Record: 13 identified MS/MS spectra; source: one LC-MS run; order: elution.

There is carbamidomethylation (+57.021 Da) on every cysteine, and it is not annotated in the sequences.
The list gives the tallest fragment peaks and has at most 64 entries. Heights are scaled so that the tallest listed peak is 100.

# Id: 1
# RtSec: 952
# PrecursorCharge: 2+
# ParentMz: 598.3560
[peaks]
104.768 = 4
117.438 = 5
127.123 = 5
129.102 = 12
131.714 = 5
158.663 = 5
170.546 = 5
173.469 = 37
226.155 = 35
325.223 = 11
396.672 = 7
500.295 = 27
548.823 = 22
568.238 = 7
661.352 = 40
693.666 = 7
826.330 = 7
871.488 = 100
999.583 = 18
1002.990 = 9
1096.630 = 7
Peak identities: y6 = 661.352, y8 +PI = 871.488, y9 +K = 999.583, y9++ = 500.295, y10 +P = 1096.630, y10++ = 548.823, b3 +VPK = 325.223, y1-H2O = 129.102, int(PK) = 226.155
Peptide call: VPKPIPQTSTK
Assignment confidence: fairly confident
Formula: C54H94N14O16; Precursor error: +0.2 ppm; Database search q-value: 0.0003; From protein: Nucleoporin Nup60 (nup60, B6JYC3); Taxon: Schizosaccharomyces japonicus

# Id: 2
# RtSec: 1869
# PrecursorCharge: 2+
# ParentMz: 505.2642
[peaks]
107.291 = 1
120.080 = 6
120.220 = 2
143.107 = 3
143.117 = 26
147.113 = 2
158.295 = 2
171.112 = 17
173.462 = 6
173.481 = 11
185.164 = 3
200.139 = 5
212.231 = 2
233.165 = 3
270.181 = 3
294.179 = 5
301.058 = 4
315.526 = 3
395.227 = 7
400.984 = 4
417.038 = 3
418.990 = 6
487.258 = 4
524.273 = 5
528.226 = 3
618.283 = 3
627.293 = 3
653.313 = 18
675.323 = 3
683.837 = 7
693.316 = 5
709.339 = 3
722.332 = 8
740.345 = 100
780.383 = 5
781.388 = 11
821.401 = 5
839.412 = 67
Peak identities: y1 +K = 147.113, y2 +F = 294.179, y3 +T = 395.227, y4 +E = 524.273, y5 +E = 653.313, y6 +S = 740.345, y7 +V = 839.412, b2 +GL = 171.112, b3 +V = 270.181, y6-H2O = 722.332, y7-H2O = 821.401, a2 = 143.117, imm F = 120.080
Peptide call: GLVSEETFK
Assignment confidence: confident
Formula: C45H72N10O16; Precursor error: +1.1 ppm; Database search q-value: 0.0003; From protein: 60S ribosomal protein L27 (rpl27b, B6K179); Taxon: Schizosaccharomyces japonicus

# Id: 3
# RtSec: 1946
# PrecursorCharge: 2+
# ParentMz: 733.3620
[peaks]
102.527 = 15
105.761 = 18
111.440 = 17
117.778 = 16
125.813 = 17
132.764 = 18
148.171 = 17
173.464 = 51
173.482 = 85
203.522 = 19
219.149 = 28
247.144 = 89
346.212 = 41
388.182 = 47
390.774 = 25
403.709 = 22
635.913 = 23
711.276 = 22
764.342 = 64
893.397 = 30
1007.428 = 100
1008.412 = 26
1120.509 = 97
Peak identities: y8 = 764.342, y10 +NE = 1007.428, y11 +L = 1120.509, b2 +VF = 247.144, b3 +V = 346.212, a2 = 219.149
Peptide call: VFVLNEGEESAGSK
Assignment confidence: fairly confident
Formula: C63H100N16O24; Precursor error: -0.1 ppm; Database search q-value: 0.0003; From protein: Proteasome interacting protein (txc1, B6K5L4); Taxon: Schizosaccharomyces japonicus

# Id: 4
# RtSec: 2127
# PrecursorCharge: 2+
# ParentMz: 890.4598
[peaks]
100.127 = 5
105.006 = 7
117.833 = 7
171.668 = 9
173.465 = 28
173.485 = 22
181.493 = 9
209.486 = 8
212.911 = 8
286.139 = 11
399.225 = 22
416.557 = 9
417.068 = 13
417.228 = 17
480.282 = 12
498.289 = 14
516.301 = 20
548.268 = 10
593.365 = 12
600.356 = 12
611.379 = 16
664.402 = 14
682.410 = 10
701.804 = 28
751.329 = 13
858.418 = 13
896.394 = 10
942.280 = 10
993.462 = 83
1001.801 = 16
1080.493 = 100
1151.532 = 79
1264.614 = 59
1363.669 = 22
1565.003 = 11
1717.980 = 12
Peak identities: y5 = 548.268, y9 = 993.462, y10 +S = 1080.493, y11 +A = 1151.532, y12 +L = 1264.614, y13 +V = 1363.669, b4 = 417.228, b5 +V = 516.301, b3-H2O = 286.139, b4-H2O = 399.225, b5-H2O = 498.289, b6-H2O = 611.379, b7-H2O = 682.410
Peptide call: TTTIVLASPNYAANESK
Assignment confidence: fairly confident
Formula: C77H126N20O28; Precursor error: +0.0 ppm; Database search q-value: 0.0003; From protein: Fe-S cluster assembly protein dre2 (dre2, B6JVP0); Taxon: Schizosaccharomyces japonicus

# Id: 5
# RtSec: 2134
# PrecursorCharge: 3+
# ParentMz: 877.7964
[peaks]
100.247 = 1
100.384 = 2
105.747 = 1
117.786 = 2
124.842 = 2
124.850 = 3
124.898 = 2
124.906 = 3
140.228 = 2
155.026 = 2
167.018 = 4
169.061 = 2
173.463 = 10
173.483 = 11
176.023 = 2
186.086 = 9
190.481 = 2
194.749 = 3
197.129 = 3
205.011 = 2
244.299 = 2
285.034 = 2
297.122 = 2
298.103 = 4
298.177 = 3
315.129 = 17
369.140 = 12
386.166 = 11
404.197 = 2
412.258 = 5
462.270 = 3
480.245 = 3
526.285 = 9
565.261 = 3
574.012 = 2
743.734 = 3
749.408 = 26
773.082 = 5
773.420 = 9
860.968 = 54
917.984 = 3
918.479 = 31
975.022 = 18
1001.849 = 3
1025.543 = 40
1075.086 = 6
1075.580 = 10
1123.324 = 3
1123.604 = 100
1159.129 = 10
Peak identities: y4 = 412.258, y17++ = 860.968, y18++ +D = 918.479, y19++ +I = 975.022, y20++ +T = 1025.543, y21++ +V = 1075.086, y22++ +P = 1123.604, y23++ +A = 1159.129, y23+++ = 773.082, b2 +AN = 186.086, b3 +E = 315.129, b4 +A = 386.166, y3-NH3 = 298.177, b2-NH3 = 169.061, b3-H2O = 297.122, b3-NH3 = 298.103, b4-NH3 = 369.140, b6-NH3 = 565.261, int(PV) = 197.129, int(PVTID) = 526.285, y23+++ iso1 = 773.420, y21++ iso1 = 1075.580
Peptide call: ANEAPVTIDPSATSLNRPVNTAPAPK
Assignment confidence: fairly confident
Formula: C113H187N33O39; Precursor error: +0.4 ppm; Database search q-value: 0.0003; From protein: Transcription factor Atf1 (atf1, B6JV63); Taxon: Schizosaccharomyces japonicus

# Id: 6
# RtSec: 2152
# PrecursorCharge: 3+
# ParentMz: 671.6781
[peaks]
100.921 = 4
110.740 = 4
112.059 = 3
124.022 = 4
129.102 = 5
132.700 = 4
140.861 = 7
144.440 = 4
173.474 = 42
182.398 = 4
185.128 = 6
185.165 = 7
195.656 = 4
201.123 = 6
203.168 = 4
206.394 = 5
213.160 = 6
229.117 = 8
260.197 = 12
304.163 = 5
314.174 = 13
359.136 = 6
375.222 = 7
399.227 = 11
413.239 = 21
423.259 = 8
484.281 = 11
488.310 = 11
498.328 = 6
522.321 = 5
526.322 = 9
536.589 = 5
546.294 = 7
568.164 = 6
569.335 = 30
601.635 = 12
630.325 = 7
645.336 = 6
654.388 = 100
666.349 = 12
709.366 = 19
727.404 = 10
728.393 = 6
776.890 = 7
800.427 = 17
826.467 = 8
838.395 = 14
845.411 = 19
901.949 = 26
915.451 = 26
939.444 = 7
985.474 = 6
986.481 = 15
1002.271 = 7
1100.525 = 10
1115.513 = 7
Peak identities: y2 +LK = 260.197, y3 +Y = 423.259, y4 +V = 522.321, y6 +YD = 800.427, y7 +D = 915.451, y8 +A = 986.481, y9 +N = 1100.525, b2 +VE = 229.117, b7 = 727.404, b8 +V = 826.467, y1-H2O = 129.102, a2 = 201.123
Peptide call: VEAKPTTVSNADYDVYLK
Assignment confidence: confident
Formula: C90H141N21O31; Precursor error: +1.1 ppm; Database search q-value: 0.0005; From protein: Nucleoporin Nup61 (nup61, B6K6F2); Taxon: Schizosaccharomyces japonicus

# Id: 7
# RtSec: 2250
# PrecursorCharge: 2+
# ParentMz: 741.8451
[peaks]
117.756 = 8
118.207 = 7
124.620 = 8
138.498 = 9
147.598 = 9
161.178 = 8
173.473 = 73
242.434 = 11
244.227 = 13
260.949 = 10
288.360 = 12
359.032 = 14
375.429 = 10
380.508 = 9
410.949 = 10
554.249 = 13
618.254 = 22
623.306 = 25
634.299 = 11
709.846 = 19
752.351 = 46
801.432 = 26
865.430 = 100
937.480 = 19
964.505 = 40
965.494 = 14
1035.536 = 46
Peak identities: y5 = 623.306, y6 +E = 752.351, y7 +I = 865.430, y8 +V = 964.505, y9 +A = 1035.536, b7 = 618.254, y7-CH4SO = 801.432, precursor-CH4SO++ = 709.846
Peptide call: ADGGM[Oxidation]AVIESLM[Oxidation]EK
Assignment confidence: fairly confident
Formula: C60H103N15O24S2; Precursor error: +1.0 ppm; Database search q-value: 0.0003; From protein: Glutamine synthetase (gln1, B6JVF1); Taxon: Schizosaccharomyces japonicus

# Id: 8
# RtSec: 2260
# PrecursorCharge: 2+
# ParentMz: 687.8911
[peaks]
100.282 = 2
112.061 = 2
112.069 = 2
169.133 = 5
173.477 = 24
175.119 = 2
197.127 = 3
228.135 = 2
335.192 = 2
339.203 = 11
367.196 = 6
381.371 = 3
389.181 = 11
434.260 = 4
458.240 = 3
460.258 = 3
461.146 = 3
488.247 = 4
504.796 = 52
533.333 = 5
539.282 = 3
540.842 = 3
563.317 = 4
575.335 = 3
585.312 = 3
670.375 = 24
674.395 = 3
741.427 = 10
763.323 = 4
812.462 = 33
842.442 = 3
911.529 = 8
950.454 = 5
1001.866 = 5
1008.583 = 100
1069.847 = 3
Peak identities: y3 +STK = 335.192, y4 +V = 434.260, y5 +V = 533.333, y7 +AH = 741.427, y8 +A = 812.462, y9 +V = 911.529, y10 +P = 1008.583, y10++ = 504.796, b4 = 367.196, b6 +PV = 563.317, b9 +AAH = 842.442, a4 = 339.203, int(PV-CO) = 169.133, int(PV) = 197.127
Peptide call: [Gln->pyro-Glu]-QAALPVAAHVVSTK
Assignment confidence: confident
Formula: C62H103N17O18; Precursor error: +0.7 ppm; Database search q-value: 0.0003; From protein: 60S ribosomal protein L21 (rpl21b, B6JXL3); Taxon: Schizosaccharomyces japonicus

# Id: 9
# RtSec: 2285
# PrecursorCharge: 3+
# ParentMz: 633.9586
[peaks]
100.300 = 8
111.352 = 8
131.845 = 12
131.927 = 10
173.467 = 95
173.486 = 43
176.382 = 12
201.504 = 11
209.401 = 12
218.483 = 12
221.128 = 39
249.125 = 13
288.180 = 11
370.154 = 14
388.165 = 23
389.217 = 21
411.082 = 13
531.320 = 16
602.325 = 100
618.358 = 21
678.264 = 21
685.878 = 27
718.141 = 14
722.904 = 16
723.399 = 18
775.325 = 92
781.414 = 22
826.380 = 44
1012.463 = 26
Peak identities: y6 = 678.264, y7 +P = 775.325, y7++ = 388.165, y14++ = 826.380, b2 +TF = 249.125, b8 = 1012.463, a2 = 221.128
Peptide call: TFEYLDKDIPDDGESR
Assignment confidence: fairly confident
Formula: C82H122N20O32; Precursor error: +0.3 ppm; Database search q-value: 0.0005; From protein: Zuotin (zuo1, B6K3B0); Taxon: Schizosaccharomyces japonicus

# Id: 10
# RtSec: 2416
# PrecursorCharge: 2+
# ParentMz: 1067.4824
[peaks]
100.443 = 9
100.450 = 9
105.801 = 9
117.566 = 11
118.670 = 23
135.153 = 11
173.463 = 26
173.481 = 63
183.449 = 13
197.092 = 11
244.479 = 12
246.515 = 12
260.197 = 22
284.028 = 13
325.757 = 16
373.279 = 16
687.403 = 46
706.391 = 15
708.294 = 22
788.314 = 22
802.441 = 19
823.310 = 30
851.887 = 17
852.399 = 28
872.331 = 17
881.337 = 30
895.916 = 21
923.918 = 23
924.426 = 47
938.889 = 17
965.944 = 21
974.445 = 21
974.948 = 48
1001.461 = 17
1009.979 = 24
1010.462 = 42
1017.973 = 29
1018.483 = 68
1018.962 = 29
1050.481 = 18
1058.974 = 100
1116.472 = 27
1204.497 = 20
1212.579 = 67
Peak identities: y2 +LK = 260.197, y3 +I = 373.279, y6 +AQD = 687.403, y7 +D = 802.441, y11 = 1212.579, y15++ = 851.887, y17++ +GS = 923.918, y18++ +T = 974.445, y19++ +A = 1009.979, b7 = 708.294, b8 +D = 823.310, b11 +VGH = 1116.472, b17++ = 881.337, y9-NH3 = 1001.461, y18-NH3++ = 965.944, b17-H2O++ = 872.331, precursor-NH3++ = 1058.974, y17++ iso1 = 924.426, y18++ iso1 = 974.948
Peptide call: DATGSFEDVGHSEDAQDILK
Assignment confidence: confident
Formula: C89H136N24O37; Precursor error: +0.2 ppm; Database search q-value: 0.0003; From protein: Cytochrome b5 (oca8, B6K689); Taxon: Schizosaccharomyces japonicus

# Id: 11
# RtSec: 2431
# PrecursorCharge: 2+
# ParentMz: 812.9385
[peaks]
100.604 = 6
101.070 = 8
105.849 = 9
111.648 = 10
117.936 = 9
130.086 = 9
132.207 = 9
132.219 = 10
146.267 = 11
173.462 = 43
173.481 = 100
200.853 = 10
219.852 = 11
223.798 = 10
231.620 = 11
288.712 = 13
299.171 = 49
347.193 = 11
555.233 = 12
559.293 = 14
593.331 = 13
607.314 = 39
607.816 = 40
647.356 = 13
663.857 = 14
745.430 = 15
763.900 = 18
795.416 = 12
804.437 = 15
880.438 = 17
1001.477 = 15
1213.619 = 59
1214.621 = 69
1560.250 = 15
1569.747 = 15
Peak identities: y3 +AEK = 347.193, y5 +VF = 593.331, y8 +SAE = 880.438, y11 +PHV = 1213.619, y11++ = 607.314, y12++ +L = 663.857, b3 +VAQ = 299.171, b7 = 745.430, y1-NH3 = 130.086, imm Q = 101.070, y11++ iso1 = 607.816, y11 iso1 = 1214.621
Peptide call: VAQLPHVSAEVFAEK
Assignment confidence: fairly confident
Formula: C74H117N19O22; Precursor error: +0.2 ppm; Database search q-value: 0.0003; From protein: Ribosome biogenesis protein (rei1, B6K4Y2); Taxon: Schizosaccharomyces japonicus

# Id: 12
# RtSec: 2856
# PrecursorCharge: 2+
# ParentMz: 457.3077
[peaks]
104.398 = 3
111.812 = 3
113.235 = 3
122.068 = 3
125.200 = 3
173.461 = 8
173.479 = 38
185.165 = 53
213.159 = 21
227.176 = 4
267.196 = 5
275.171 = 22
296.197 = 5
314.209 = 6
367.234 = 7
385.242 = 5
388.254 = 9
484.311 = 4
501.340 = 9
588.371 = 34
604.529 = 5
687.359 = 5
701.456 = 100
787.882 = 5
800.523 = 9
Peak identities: y3 +AGK = 275.171, y4 +L = 388.254, y5 +I = 501.340, y6 +S = 588.371, y7 +L = 701.456, y8 +V = 800.523, b2 +LV = 213.159, y5-NH3 = 484.311, a2 = 185.165, int(IL) = 227.176, int(LSI-H2O) = 296.197, int(LSI) = 314.209, int(SILA) = 385.242
Peptide call: LVLSILAGK
Assignment confidence: confident
Formula: C43H80N10O11; Precursor error: +0.0 ppm; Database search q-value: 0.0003; From protein: Delta-1-pyrroline-5-carboxylate reductase (pro3, B6JXI1); Taxon: Schizosaccharomyces japonicus

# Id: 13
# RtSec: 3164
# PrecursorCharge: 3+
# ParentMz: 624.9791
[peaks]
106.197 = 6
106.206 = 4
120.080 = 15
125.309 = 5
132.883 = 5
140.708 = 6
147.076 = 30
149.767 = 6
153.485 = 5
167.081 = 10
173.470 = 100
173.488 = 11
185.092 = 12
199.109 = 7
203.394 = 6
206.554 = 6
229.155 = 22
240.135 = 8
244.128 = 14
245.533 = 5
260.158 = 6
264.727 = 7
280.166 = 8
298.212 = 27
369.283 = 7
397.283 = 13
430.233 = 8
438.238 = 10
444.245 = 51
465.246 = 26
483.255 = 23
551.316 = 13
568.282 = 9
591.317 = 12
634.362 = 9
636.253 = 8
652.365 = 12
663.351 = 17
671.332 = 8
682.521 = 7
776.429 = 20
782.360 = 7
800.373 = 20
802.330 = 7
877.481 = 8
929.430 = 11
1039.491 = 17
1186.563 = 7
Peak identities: y2 +GA = 147.076, y3 +L = 260.158, y5 +PS = 444.245, y6 +F = 591.317, b3 +AAT = 244.128, b6 +PAA = 483.255, b6-H2O = 465.246, b8-H2O = 663.351, b9-H2O = 776.429, b10-H2O = 877.481, int(PAA) = 240.135, int(PAAPTL) = 551.316, imm F = 120.080
Peptide call: AATPAAPTLTEEEFPSLGA
Assignment confidence: fairly confident
Formula: C83H129N19O30; Precursor error: +0.1 ppm; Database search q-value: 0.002; From protein: Serpine1 like protein (oga1, B6K6P6); Taxon: Schizosaccharomyces japonicus

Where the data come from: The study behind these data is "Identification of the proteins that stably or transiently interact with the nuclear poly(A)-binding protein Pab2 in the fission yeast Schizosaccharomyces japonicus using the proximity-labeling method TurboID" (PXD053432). Sample from Schizosaccharomyces japonicus. The study asks which proteins stably or transiently associate with the nuclear poly(A)-binding protein Pab2 in fission yeast Schizosaccharomyces japonicus, as part of work on Pab2's role in centromeric heterochromatin. Biotinylated proteins from a strain expressing Pab2-TurboID were compared with those from the untagged parental strain. Experimental condition: material: vegetative cells; genotype: Pab2-TurboID fusion; treatment: bait: Pab2-TurboID proximity labeling; extract: streptavidin enrichment of biotinylated proteins. Proteins were digested with trypsin. MS2 spectra: HCD, acquired on Orbitrap Fusion.